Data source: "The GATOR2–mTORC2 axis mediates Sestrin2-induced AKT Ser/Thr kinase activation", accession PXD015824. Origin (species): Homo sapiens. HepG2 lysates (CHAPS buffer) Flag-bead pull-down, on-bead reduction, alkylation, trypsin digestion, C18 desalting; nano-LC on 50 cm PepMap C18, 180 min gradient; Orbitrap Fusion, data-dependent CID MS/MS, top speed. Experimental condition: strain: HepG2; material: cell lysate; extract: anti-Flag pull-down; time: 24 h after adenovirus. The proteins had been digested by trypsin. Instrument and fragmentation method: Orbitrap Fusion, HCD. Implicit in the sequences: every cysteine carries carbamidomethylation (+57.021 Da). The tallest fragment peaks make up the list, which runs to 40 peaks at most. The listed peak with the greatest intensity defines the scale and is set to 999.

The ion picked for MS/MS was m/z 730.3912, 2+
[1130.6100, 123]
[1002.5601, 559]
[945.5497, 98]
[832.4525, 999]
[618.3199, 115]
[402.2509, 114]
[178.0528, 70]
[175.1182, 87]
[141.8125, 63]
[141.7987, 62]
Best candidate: VTEQGITLTDVQR (0.99)
PTMs: none
Chemical formula: C61H106N18O23
Precursor mass error: +0.0 ppm
Explained intensity: 91%
Cleavages seen: 7 of 12
Organism: Homo sapiens
Observed mass: 1458.768 Da
Identified fragments: 175.1182: y1 | 402.2509: y3 | 618.3199: y5 | 832.4525: y7 | 945.5497: y8 | 1002.5601: y9 | 1130.6100: y10